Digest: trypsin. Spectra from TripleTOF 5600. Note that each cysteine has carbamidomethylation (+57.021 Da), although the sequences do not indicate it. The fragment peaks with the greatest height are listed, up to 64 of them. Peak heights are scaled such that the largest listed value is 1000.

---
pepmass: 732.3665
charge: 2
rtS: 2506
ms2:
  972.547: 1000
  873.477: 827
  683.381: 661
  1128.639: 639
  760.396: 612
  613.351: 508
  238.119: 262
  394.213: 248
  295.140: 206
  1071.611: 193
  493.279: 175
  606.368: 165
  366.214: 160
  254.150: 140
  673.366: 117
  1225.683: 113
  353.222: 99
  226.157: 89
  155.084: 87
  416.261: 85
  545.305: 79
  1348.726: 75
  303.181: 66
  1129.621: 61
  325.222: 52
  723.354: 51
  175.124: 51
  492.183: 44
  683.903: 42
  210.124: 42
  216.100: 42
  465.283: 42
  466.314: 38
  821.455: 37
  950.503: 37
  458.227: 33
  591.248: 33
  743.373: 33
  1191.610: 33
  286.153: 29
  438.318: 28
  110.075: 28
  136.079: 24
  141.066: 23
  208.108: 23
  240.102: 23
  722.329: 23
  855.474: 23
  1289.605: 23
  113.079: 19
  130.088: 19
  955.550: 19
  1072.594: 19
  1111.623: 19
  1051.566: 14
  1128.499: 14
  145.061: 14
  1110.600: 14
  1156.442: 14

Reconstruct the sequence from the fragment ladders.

Taking the precursor at m/z 732.3665 with its charge of 2+, we get a neutral mass of 1462.718 Da.

y ions read from the C-terminal end; the starting point is water plus a proton (19.018):
y2 303.181: +284.163 = a gap that could be Q + R
y3 416.261: +113.080 = L/I
y4 545.305: +129.044 = E
y5 673.366: +128.061 = Q
y6 760.396: +87.030 = S
y7 873.477: +113.081 = L/I
y8 972.547: +99.070 = V
y9 1071.611: +99.064 = V
y10 1128.639: +57.028 = G
y11 1225.683: +97.044 = P
Taking the last y ion from MH+ leaves 238.04 = an open gap

Take a proton (1.007) as the start and read the b series from the N-terminus:
b(n) 492.183: +491.176 = an open gap
b(n) 591.248: +99.065 = V
b(n) 1289.605: +698.357 = an open gap
From the last b ion up to MH+ less water: 156.11 = R

Between the cleavages of b 1289.605 and y 303.181, by the precursor mass: 128.05 = Q

These singly charged ions give only part of the sequence: (238.04 Da)PGVVLSQELQR. I and L are not distinguished.

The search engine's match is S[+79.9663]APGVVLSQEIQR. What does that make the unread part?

238.04 = S[+79.9663]A (calculated 238.035)
The whole peptide comes to 1462.718 Da, against 1462.718 measured.

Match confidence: very high, 99%
Explained peaks:
* 141.066 = b2-H3PO4
* 238.119 = b3-H3PO4
* 254.150 = int PGV
* 286.153 = y2-NH3
* 295.140 = b4-H3PO4
* 303.181 = y2
* 394.213 = b5-H3PO4
* 416.261 = y3
* 458.227 = int LSQE
* 492.183 = b5
* 493.279 = b6-H3PO4
* 545.305 = y4
* 591.248 = b6
* 606.368 = b7-H3PO4
* 613.351 = y11^2
* 673.366 = y5
* 683.381 = precursor-H3PO4^2
* 723.354 = precursor-H2O^2
* 743.373 = y6-NH3
* 760.396 = y6
* 821.455 = b9-H3PO4
* 855.474 = y7-H2O
* 873.477 = y7
* 950.503 = b10-H3PO4
* 972.547 = y8
* 1071.611 = y9
* 1111.623 = y10-NH3
* 1128.639 = y10
* 1225.683 = y11
* 1289.605 = b12